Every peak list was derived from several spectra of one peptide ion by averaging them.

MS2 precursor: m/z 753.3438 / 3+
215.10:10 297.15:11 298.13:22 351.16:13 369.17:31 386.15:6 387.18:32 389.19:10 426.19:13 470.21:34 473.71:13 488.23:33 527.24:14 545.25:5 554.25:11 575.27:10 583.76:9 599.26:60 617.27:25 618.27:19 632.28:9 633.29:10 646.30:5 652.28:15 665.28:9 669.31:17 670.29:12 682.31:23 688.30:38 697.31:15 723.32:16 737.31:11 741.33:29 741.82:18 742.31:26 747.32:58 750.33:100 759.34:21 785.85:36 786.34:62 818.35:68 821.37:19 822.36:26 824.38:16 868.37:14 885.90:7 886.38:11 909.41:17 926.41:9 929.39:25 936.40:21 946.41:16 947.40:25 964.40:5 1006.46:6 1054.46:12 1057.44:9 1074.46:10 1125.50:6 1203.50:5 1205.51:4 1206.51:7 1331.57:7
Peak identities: b2 (215.10), int. PAQ (297.15), b3-H2O (298.13), b4-H2O (369.17), b4 (387.18), int. PAQE (426.19), b5-H2O (470.21), y9++ (473.71), b5 (488.23), int. PAQEQ (554.25), y5 (575.27), b6-H2O (599.26), b6 (617.27), b6 isotope (618.27), y6 (632.28), b7-H2O (670.29), int. PAQEQQ (682.31), b7 (688.30), b8-H2O (741.33), y14-NH3++ (741.82), y14-NH3++ isotope (742.31), y7 (747.32), y14++ (750.33), b8 (759.34), y15++ (785.85), y15++ isotope (786.34), y8 (818.35), y16++ (821.37), y17++ (885.90), y17++ isotope (886.38), b10-H2O (909.41), y9-NH3 (929.39), y18++ (936.40), y9 (946.41), y10-NH3 (1057.44), y10 (1074.46), y11 (1203.50), y12 (1331.57)
ID: [Acetyl]-ATTATEAAPAQEQQAN[Deamidated]GNGEQK
Match confidence: 0.90
Competing matches: [Acetyl]-ATTATEAAPAQEQQANGN[Deamidated]GEQK (0.05)
The peaks do not settle the modification site.
Modifications: acetylation on the N-terminus and deamidation on N16
Calculated monoisotopic mass: 2257.0095 Da
Taxon: Zea mays
Order not shown by the fragments: A1-T2, T3-A4, P9-A10, N18-K22

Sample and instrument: Species: Zea mays. The peptide ions were fragmented by CID.